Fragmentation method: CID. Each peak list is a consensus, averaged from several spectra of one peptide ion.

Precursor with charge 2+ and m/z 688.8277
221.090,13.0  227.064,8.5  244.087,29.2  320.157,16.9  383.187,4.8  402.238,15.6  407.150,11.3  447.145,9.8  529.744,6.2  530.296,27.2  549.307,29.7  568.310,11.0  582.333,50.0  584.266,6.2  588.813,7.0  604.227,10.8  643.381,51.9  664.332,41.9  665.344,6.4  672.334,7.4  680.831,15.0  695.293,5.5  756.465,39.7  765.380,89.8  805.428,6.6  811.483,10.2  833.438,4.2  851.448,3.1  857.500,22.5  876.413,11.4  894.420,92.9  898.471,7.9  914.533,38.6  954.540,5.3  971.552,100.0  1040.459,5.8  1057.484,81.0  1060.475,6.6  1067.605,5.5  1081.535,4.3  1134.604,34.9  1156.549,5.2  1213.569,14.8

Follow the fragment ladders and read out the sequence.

Since the precursor at m/z 688.8277 has charge 2+, its neutral mass is 1375.641 Da.

y-ion ladder, read starting at the C-terminus, from H2O plus a proton (19.018):
y(n) 402.238: +383.220 = residues left unassigned
y(n) 549.307: +147.069 = F
y(n) 664.332: +115.025 = D
y(n) 765.380: +101.048 = T
y(n) 894.420: +129.040 = E
y(n) 1057.484: +163.064 = Y
y(n) 1156.549: +99.065 = V
y(n) 1213.569: +57.020 = G
How far from the last y ion to MH+? 163.08 = Y

b series read N-terminus first; origin at a proton (1.007):
b2 221.090: +220.083 = a gap consistent with G + Y
b3 320.157: +99.067 = V

What the steps support is YGVYETDF[383.220]; they leave the rest open.

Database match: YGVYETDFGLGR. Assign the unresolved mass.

GLGR weighs 383.228, for the gap of 383.220.
The peptide's calculated mass is 1375.641 Da.

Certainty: 99%
Assigned peaks:
b2: 221.09
b3: 320.16
y4: 402.24
y5: 549.31
y6: 664.33
y6 isotope: 665.34
b6-H2O: 695.29
y7: 765.38
y8-H2O: 876.41
y8: 894.42
y9-NH3: 1040.46
y9: 1057.48
y10: 1156.55
y11: 1213.57